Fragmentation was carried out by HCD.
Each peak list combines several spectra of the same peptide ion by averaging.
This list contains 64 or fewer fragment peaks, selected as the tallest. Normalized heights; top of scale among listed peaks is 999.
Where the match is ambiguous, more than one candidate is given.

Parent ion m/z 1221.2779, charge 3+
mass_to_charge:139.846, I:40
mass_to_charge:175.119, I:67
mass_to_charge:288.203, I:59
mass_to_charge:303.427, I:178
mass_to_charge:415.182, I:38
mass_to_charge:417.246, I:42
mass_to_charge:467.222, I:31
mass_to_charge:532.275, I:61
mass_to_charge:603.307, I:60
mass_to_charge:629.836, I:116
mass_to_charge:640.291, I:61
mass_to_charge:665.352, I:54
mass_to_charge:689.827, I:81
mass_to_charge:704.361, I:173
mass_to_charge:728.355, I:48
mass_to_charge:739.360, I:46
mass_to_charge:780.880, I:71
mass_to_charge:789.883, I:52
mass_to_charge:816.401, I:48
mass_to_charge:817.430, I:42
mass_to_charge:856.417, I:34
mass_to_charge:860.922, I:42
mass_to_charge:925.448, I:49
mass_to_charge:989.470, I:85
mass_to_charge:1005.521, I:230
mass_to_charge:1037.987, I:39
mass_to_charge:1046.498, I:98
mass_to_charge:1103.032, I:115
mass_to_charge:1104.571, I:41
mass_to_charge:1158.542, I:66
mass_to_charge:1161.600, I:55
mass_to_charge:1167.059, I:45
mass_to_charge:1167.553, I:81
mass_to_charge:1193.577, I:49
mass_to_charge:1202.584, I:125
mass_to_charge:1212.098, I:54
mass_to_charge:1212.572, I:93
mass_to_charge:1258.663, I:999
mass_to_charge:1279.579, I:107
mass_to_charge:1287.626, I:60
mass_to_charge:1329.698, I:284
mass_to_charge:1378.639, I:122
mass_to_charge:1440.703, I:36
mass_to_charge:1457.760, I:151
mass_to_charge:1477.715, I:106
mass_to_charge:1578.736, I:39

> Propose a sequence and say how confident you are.
PTDTPVSHDDTIVVTAAEQNLQAPGVSTITADEIR (99%)

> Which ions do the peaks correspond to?
y1 = 175.119 | y2 = 288.203 | b4 = 415.182 | y3 = 417.246 | y4 = 532.275 | y5 = 603.307 | y12^2 = 629.836 | b12^2 = 640.291 | y13^2 = 665.352 | b13^2 = 689.827 | y6 = 704.361 | b14^2 = 739.360 | b15-H2O^2 = 780.880 | b15^2 = 789.883 | b16-H2O^2 = 816.401 | y7 = 817.430 | b17^2 = 860.922 | b18^2 = 925.448 | b19^2 = 989.470 | y9 = 1005.521 | b20-NH3^2 = 1037.987 | b20^2 = 1046.498 | b21^2 = 1103.032 | b22-NH3^2 = 1158.542 | y11 = 1161.600 | b22^2 = 1167.059 | b22^2 M+1 = 1167.553 | b23-H2O^2 = 1193.577 | b23^2 = 1202.584 | y12 = 1258.663 | b12 = 1279.579 | y13 = 1329.698 | b13 = 1378.639 | y14 = 1457.760 | b14 = 1477.715